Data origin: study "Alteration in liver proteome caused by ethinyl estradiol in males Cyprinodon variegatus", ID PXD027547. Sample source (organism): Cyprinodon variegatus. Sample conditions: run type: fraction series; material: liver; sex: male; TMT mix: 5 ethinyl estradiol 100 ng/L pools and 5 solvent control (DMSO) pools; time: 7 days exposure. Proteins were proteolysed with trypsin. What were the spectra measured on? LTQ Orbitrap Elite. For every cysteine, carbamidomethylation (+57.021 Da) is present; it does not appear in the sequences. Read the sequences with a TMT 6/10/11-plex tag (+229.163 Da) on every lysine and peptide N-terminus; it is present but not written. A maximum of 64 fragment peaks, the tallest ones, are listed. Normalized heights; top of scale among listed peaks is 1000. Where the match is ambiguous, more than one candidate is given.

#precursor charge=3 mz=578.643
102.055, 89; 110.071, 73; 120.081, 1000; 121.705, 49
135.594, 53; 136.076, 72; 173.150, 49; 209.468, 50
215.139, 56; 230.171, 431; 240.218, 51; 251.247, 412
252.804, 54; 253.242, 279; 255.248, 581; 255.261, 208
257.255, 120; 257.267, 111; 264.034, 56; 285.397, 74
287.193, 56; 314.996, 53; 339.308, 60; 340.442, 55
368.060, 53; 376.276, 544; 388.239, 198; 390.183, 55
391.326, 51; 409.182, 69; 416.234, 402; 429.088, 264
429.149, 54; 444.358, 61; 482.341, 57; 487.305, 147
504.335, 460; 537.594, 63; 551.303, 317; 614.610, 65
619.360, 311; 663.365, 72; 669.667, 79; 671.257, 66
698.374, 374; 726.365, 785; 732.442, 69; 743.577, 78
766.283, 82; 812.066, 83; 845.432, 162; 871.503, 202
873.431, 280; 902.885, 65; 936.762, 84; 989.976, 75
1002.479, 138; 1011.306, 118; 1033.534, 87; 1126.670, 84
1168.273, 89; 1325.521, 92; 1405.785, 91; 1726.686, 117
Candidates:
  GEYFFELDQK 99%
Formula: C76[13C]8H122N14[15N]2O23 | Calculated mass: 1732.9078 Da | Intensity explained: 53% | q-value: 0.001 | Source protein: Vitronectin a (A0A3Q2DZN3) | Residues: 186-195 | Measured neutral mass: 1732.907 Da | Residues the ladder does not order: Y3-F4
Identified fragments: 102.055 (imm(E)) | 120.081 (imm(F)) | 136.076 (imm(Y)) | 230.171 (intact tag) | 287.193 (b1) | 376.276 (y1) | 388.239 (a2) | 416.234 (b2) | 487.305 (y2-NH3) | 504.335 (y2) | 551.303 (a3) | 619.360 (y3) | 698.374 (a4) | 726.365 (b4) | 732.442 (y4) | 873.431 (b5) | 1002.479 (b6)